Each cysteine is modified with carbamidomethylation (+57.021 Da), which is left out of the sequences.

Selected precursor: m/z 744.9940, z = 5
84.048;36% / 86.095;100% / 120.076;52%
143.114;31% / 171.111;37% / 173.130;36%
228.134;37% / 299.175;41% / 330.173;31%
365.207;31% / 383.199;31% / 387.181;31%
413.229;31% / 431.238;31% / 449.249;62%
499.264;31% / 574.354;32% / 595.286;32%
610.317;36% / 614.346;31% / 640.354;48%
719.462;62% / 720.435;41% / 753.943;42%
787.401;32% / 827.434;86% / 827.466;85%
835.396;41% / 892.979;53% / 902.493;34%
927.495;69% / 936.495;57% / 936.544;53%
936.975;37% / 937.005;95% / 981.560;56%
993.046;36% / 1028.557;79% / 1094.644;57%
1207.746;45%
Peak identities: 86.095 = L/I immonium, 927.495 = b17-H2O^2, 449.249 = b8-H2O^2, 936.495 = b17^2, 299.175 = b3, 787.401 = b7, 499.264 = y8^2
Assignment: NALEIVM[Oxidation]KSIVNLDSPMVSPPPDYPGEFFKDVR 35%; NALEIVMKSIVNLDSPM[Oxidation]VSPPPDYPGEFFKDVR 25%
Observed mass: 3719.934 Da

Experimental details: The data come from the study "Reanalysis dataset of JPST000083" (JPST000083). Sample origin: Homo sapiens. The sample: strain: 414C2 induced pluripotent stem cell line; material: cells. Proteolysis was carried out with trypsin. Data were collected on TripleTOF 5600.